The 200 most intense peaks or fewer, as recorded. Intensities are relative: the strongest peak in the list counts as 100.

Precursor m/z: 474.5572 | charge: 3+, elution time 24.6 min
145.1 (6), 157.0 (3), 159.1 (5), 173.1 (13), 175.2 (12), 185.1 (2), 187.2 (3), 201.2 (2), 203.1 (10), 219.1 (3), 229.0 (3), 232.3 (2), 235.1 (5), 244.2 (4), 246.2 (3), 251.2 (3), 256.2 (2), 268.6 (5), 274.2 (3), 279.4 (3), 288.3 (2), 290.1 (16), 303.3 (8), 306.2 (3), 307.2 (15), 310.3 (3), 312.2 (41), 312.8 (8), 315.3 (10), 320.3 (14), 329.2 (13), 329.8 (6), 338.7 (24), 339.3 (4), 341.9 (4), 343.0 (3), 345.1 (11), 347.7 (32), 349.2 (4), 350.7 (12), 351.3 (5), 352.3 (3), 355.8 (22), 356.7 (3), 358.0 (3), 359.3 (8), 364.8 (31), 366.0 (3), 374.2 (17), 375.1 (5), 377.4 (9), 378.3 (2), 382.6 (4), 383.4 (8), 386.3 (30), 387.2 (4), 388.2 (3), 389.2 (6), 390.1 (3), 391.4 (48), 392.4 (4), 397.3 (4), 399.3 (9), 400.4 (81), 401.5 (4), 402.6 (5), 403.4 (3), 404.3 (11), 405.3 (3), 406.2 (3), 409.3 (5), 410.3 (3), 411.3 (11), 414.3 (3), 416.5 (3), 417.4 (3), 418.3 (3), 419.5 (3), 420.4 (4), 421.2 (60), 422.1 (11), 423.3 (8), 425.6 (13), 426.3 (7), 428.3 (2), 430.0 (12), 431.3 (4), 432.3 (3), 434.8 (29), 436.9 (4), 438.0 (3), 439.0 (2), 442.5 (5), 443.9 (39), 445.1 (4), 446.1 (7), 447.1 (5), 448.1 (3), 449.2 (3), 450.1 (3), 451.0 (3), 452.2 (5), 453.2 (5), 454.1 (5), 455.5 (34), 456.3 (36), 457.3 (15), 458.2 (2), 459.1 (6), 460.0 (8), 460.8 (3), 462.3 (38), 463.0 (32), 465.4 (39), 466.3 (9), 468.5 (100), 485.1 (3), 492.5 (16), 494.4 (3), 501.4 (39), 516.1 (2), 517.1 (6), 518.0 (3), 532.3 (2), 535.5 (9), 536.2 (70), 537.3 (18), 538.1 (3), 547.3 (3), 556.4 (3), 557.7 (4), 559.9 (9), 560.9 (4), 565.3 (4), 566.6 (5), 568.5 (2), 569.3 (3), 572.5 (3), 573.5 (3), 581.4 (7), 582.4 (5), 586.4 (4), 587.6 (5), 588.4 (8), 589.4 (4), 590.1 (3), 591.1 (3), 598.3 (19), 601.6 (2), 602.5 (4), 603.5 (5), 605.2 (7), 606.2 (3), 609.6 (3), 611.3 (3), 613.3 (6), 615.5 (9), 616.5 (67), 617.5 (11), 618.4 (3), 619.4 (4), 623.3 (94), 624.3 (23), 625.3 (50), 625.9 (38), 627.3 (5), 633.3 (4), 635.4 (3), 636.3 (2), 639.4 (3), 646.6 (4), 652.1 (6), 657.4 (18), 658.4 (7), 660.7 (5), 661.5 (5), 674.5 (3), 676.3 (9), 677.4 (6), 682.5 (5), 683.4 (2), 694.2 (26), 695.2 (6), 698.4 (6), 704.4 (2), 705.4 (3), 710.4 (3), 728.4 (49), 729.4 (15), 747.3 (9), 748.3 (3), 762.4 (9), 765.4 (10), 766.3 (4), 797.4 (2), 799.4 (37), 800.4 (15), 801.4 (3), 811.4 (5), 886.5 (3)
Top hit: TALHYAAASDMDR
ID confidence: 99%
Runners-up: none
PTMs: none
Molecular formula: C59H92N18O21S
Precursor mass error: +6.5 ppm
Intensity explained: 46%
Bond coverage: 8 of 12
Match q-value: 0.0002
Observed mass: 1420.650 Da
Order not fixed by the main ion series: T1-A2, L3-A6
Peak identities:
y1 +R 175.2
y2 +D 290.1
y3 +M 421.2
y4 +D 536.2
y5 +S 623.3
y5^2+ 312.2
y6 +A 694.2
y6^2+ 347.7
y7 +A 765.4
y11^2+ 625.3
b2 +TA 173.1
b6 657.4
b6^2+ 329.2
b7 +A 728.4
b7^2+ 364.8
b8 +A 799.4
b8^2+ 400.4
b9 +S 886.5
b9^2+ 443.9
b10^2+ +D 501.4
b6-H2O^2+ 320.3
b7-H2O^2+ 355.8
b8-H2O^2+ 391.4
p-H2O^3+ 468.5
y3 isotope 422.1
y4 isotope 537.3
b6 isotope 658.4
y6 isotope 695.2
b7 isotope 729.4
y7 isotope 766.3
b8 isotope 800.4

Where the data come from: Sample conditions: run type: standard; material: synthetic tryptic peptide pool. These are CID spectra acquired on Orbitrap Fusion ETD. Fragments were measured at unit resolution, so match them within 0.5 m/z. Sample: chemically synthesised peptides.